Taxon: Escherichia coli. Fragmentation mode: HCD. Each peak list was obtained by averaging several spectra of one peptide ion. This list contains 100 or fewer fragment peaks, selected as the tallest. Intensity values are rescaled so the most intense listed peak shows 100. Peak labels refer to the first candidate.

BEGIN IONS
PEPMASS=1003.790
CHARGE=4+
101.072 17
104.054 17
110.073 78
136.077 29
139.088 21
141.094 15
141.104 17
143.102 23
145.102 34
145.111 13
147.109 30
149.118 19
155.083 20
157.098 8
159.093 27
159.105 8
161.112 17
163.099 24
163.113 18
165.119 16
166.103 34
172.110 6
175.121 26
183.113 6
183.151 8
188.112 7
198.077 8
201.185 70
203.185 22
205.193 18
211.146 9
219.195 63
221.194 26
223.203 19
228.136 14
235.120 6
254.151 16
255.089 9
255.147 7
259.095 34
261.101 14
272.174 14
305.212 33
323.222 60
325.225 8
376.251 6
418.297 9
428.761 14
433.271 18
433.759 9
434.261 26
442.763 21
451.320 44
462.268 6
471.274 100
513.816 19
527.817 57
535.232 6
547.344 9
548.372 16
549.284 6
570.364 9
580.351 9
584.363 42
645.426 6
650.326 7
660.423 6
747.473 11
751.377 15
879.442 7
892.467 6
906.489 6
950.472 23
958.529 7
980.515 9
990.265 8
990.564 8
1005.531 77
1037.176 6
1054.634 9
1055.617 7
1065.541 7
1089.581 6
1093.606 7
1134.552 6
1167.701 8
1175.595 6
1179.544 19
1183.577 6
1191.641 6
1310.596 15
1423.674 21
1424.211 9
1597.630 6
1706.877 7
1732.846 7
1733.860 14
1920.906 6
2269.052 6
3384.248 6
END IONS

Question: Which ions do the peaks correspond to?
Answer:
  101.072 imm Q
  104.054 imm M
  110.073 imm H
  136.077 imm Y
  175.121 y1
  254.151 int. PGV
  255.147 y2-NH3
  272.174 y2
  305.212 tag ion
  433.759 b5-H2O 2+
  434.261 b1
  442.763 b5 2+
  462.268 b6-H2O 2+
  471.274 b6 2+
  527.817 b7 2+
  547.344 b2
  549.284 y5
  580.351 int. PGVVQV
  584.363 b8 2+
  650.326 y6
  660.423 b3
  747.473 b4
  751.377 y7
  879.442 y8
  950.472 y9
  1054.634 b7
  1167.701 b8
  1179.544 y11
  1310.596 y12
  1423.674 y13
  1732.846 y16
  1733.860 y16 M+1

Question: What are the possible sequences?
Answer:
#1 [iTRAQ8plex]-ELLSHGLLPGVVQVPHNGQPIVLMNDAQTTGGYPR	99%

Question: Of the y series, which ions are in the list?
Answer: y1, y2, y5, y6, y7, y8, y9, y11, y12, y13 and y16.